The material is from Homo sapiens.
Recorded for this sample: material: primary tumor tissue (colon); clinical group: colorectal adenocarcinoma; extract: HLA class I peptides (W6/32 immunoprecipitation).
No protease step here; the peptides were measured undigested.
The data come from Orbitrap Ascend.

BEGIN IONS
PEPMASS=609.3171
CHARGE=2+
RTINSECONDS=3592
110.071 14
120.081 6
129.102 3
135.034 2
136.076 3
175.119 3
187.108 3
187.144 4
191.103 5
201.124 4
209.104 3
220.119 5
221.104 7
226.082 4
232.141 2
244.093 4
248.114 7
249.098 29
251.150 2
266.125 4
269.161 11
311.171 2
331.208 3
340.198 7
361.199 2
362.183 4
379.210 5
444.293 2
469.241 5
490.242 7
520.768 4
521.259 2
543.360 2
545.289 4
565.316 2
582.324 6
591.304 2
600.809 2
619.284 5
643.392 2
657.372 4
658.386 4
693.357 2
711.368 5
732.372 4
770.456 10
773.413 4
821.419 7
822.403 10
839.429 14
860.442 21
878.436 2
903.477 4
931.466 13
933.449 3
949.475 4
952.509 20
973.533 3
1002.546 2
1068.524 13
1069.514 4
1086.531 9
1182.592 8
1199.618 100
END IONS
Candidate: QHIQELEAHL
ID confidence: very strong
Other candidates: n/a
Mass error: -0.3 ppm; From protein: Myosin-14 (MYH14, Q7Z406); Residues: 967-976; Protein's organism: Homo sapiens; Neutral mass: 1216.620 Da
Ions assigned: 110.071 H immonium, 209.104 int. AH, 248.114 b2-H2O, 249.098 b2-NH3, 251.150 y2-H2O, 266.125 b2, 269.161 y2, 340.198 y3, 361.199 b3-H2O, 362.183 b3-NH3, 379.210 b3, 469.241 y4, 490.242 b4-NH3, 545.289 y9²⁺, 582.324 y5, 600.809 precursor-NH3²⁺, 619.284 b5-NH3, 693.357 y6-H2O, 711.368 y6, 732.372 b6-NH3, 821.419 y7-H2O, 822.403 y7-NH3, 839.429 y7, 878.436 b7, 931.466 b8-H2O, 949.475 b8, 952.509 y8, 1068.524 b9-H2O, 1069.514 b9-NH3, 1086.531 b9
Likely also present: ENISDDVIVGR [z=2] - 175.119 y1, 232.141 y2, 244.093 b2, 331.208 y3, 444.293 y4, 543.360 y5, 658.386 y6, 773.413 y7, 860.442 y8, 973.533 y9